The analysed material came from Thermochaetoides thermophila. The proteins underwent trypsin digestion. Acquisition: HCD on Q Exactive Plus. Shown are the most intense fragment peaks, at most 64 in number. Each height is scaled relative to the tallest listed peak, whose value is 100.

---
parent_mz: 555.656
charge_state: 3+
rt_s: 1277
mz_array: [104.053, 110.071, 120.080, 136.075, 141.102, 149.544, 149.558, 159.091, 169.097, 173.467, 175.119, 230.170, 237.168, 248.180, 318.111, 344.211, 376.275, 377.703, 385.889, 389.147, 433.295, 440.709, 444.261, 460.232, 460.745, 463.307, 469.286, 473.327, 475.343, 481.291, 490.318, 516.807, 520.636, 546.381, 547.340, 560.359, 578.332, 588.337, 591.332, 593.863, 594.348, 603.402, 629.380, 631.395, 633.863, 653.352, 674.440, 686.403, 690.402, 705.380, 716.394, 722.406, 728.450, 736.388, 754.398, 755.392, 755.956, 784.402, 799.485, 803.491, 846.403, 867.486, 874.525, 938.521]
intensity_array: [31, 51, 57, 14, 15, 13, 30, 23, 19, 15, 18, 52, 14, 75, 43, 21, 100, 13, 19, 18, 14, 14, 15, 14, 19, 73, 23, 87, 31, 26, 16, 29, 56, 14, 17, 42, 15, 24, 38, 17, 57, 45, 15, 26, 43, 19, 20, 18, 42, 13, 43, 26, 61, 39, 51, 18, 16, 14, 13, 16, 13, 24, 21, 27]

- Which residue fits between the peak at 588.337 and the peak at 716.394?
  The residue matching the gap of 128.057 is glutamine (Q), residue mass 128.059.

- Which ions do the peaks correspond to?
  * 376.28 = y1
* 475.34 = y2
* 546.38 = y3
* 603.40 = y4
* 674.44 = y5
* 588.34 = b3
* 716.39 = b4
* 728.45 = y6-NH3
* 104.05 = imm M
* 120.08 = imm F
* 230.17 = intact tag

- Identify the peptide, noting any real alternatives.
  [TMT6plex]-MVQQFGAAGAVK[TMT6plex]
Estimated confidence: high

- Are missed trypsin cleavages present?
  There are none.

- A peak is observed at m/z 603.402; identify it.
  You are looking at y4 at m/z 603.402, which corresponds to the last 4 residues (GAVK), charge 1+.